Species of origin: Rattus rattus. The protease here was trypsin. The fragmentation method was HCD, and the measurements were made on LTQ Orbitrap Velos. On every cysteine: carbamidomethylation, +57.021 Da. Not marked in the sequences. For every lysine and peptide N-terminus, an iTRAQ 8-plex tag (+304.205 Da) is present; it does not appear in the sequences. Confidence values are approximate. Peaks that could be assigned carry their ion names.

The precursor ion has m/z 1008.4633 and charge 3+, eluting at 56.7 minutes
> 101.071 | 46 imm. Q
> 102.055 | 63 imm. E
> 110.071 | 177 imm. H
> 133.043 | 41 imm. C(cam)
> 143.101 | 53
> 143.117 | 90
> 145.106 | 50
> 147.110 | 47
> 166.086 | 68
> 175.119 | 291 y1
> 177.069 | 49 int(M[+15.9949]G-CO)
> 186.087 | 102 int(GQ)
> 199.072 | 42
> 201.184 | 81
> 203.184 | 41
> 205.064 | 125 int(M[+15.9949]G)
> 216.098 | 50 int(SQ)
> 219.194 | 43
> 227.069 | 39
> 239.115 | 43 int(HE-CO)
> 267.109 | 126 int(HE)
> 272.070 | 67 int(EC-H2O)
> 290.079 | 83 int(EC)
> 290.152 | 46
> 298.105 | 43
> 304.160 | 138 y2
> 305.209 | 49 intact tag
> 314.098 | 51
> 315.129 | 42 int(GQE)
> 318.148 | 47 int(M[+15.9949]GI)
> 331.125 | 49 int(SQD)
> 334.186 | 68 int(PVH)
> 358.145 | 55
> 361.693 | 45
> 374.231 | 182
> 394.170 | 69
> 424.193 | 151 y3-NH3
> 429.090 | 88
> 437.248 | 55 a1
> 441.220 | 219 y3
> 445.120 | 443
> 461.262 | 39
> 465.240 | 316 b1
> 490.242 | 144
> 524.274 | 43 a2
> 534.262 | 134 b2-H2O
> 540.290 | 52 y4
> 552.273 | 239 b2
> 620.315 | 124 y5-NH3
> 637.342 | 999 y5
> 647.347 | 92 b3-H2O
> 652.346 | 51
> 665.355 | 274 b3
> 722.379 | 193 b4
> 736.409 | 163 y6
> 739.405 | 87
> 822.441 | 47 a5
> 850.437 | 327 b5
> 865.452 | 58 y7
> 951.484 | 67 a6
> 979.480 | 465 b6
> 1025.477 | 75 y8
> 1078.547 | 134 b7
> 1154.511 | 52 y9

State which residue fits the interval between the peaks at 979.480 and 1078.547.
Subtraction gives 99.067, which matches the residue mass of valine (V) (99.068).

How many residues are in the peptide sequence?
Residues: 24.

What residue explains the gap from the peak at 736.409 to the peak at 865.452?
The difference is 129.043, which corresponds to glutamate (E), residue mass 129.043.

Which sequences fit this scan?
CSLGQEVM[+15.9949]GIGSSQDECEVPVHER
Confidence: very high

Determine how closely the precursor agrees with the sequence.
The theoretical m/z is 1008.4652, which gives an error of -1.9 ppm.

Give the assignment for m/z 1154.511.
That's y9 at m/z 1154.511, in other words the last 9 residues (ECEVPVHER), charge 1+.